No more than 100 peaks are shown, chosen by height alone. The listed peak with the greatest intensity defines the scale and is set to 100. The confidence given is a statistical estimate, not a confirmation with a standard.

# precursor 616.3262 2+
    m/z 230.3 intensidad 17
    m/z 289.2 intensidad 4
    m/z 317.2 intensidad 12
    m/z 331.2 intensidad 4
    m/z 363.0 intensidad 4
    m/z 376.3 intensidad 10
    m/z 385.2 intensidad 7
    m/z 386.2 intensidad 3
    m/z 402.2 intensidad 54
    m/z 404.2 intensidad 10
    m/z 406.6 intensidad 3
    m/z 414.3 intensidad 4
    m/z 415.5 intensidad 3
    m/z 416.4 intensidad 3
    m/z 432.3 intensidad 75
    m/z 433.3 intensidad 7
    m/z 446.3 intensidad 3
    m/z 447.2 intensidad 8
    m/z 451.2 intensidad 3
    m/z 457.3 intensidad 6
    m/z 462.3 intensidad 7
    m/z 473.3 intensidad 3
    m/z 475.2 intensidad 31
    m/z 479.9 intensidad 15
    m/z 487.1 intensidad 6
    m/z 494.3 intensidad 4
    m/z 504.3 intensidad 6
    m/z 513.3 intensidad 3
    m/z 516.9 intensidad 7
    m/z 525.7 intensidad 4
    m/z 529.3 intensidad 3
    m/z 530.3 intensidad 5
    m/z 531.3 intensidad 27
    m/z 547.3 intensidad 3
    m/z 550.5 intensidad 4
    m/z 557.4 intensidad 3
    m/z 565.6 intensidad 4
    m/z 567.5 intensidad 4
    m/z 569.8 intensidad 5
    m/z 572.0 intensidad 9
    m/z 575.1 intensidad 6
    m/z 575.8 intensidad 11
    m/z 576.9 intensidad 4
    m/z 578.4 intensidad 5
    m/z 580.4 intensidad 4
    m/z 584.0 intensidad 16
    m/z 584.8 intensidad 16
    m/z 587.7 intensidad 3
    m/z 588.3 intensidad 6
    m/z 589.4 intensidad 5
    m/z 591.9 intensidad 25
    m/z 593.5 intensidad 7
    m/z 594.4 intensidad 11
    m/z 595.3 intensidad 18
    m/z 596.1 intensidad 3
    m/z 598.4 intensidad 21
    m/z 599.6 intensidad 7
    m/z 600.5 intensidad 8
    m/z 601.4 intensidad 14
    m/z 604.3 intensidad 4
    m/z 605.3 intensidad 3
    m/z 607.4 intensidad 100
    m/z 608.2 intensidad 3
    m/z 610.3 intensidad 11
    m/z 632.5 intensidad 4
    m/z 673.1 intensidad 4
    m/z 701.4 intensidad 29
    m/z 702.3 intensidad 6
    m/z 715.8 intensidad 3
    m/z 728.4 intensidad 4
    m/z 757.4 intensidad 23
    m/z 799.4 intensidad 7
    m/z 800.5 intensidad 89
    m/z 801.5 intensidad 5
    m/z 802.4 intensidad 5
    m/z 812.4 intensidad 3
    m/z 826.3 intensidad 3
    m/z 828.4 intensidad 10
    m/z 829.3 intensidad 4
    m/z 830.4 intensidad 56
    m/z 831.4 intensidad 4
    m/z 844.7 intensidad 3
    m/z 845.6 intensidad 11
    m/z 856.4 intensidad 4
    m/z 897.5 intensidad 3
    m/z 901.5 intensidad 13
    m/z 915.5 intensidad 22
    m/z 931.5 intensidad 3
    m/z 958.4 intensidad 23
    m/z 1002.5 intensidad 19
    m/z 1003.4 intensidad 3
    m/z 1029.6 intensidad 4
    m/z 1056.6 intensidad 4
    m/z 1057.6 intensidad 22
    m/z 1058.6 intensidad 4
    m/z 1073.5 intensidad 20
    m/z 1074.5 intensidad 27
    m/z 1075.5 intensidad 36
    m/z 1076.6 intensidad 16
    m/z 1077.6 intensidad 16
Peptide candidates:
1. (tmt)-SSAPEEAGVR (prob. 99%)
PTMs: a TMT 6/10/11-plex tag on the N-terminus | Molecular formula: C48[13C]4H87N14[15N]O19 | Calculated monoisotopic mass: 1230.6407 Da | Intensity explained: 42% | Protein's organism: Rattus norvegicus | Precursor neutral mass: 1230.638 Da
Assigned peaks:
331.2 → y3
402.2 → y4
531.3 → y5
757.4 → y7
828.4 → y8
915.5 → y9
317.2 → b1
404.2 → b2
475.2 → b3
701.4 → b5
830.4 → b6
901.5 → b7
958.4 → b8
1057.6 → b9
385.2 → y4-NH3
513.3 → y5-H2O
897.5 → y9-H2O
457.3 → b3-H2O
812.4 → b6-H2O
289.2 → a1
376.3 → a2
447.2 → a3
802.4 → a6
1029.6 → a9
607.4 → precursor-H2O++
702.3 → b5 isotope
829.3 → y8 isotope
831.4 → b6 isotope
1058.6 → b9 isotope

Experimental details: Organism of origin: Rattus norvegicus. Sample details: strain: Han Wistar (RjHan:WI); time: 12 weeks on diet; diet: CDAA and CSAA animals mixed in one TMT plex. The protease used was trypsin. The instrument was Orbitrap Fusion Lumos, and the fragmentation method was CID. Low-resolution MS/MS; allow 0.5 m/z on fragment masses.